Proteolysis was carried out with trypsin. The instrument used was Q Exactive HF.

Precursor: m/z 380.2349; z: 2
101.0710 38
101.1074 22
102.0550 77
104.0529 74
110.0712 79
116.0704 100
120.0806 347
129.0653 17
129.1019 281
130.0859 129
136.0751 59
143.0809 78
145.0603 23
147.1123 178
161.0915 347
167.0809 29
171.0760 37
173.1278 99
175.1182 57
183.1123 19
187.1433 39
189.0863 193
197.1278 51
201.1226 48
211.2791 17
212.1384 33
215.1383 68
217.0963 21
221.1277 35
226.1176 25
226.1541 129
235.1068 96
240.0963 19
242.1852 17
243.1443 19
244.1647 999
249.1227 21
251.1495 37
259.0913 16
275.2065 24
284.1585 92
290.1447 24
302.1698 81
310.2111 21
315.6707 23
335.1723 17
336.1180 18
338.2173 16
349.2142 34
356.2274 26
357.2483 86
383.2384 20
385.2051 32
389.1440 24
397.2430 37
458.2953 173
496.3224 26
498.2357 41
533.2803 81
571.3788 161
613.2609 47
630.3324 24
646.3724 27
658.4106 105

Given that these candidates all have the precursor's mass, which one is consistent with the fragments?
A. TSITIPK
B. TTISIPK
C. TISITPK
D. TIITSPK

A fits best. Matches (b and y ions) = 8 for A, 4 for B, 6 for C and 4 for D.

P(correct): 99%
Peaks accounted for: y1 147.11; y2 244.16; y3 357.25; y4 458.30; y5 571.38; y6 658.41; b2 189.09; b3 302.17; y1-H2O 129.10; y1-NH3 130.09; y2-H2O 226.15; b2-H2O 171.08; b3-H2O 284.16; b4-H2O 385.21; a2 161.09; int. SI-CO 173.13; int. SI-H2O 183.11; int. IT-CO 187.14; int. IT-H2O 197.13; int. SI 201.12; int. IT 215.14; Imm-K 101.11